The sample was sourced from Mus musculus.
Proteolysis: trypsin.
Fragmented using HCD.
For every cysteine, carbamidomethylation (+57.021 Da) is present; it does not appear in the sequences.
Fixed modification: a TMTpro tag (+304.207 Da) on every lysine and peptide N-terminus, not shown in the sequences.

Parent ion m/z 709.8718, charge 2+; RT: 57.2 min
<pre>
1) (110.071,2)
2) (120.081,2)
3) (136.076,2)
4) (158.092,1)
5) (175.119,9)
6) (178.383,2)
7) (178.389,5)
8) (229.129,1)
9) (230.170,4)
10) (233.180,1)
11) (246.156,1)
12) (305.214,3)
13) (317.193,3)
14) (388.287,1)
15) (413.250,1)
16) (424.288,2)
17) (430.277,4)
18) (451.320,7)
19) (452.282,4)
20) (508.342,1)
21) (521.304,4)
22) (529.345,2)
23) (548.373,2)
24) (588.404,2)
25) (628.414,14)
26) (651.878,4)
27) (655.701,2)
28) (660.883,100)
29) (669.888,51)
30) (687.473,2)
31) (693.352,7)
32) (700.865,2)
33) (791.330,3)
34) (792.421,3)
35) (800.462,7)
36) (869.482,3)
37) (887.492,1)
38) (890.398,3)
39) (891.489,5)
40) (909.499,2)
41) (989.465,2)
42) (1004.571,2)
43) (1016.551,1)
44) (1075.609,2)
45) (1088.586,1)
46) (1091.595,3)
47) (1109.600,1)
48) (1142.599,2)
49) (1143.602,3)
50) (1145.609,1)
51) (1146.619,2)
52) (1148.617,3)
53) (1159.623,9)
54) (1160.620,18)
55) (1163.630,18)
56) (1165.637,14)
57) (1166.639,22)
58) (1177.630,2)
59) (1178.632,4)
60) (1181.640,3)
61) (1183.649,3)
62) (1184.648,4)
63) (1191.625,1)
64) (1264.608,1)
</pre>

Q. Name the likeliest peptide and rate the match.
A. FS(+79.97)GDVVLAAR
Probability correct: 99%

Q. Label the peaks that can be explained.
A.
| m/z | ion |
|---|---|
| 175.12 | y1 |
| 246.16 | y2 |
| 317.19 | y3 |
| 430.28 | y4 |
| 529.35 | y5 |
| 628.41 | y6 |
| 800.46 | y8 |
| 452.28 | b1 |
| 791.33 | b4 |
| 890.40 | b5 |
| 989.47 | b6 |
| 158.09 | y1-NH3 |
| 229.13 | y2-NH3 |
| 413.25 | y4-NH3 |
| 869.48 | y9-H3PO4 |
| 521.30 | b2-H3PO4 |
| 693.35 | b4-H3PO4 |
| 792.42 | b5-H3PO4 |
| 891.49 | b6-H3PO4 |
| 1004.57 | b7-H3PO4 |
| 1075.61 | b8-H3PO4 |
| 424.29 | a1 |
| 660.88 | p-H3PO4 2+ |
| 700.87 | p-H2O 2+ |
| 120.08 | F immonium |
| 305.21 | whole tag |

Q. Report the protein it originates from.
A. Carbonyl reductase [NADPH] 1 (Cbr1, P48758), residues 29 to 38.

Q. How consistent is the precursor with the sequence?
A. The deviation from the calculated m/z of 709.8718 is -0.1 ppm.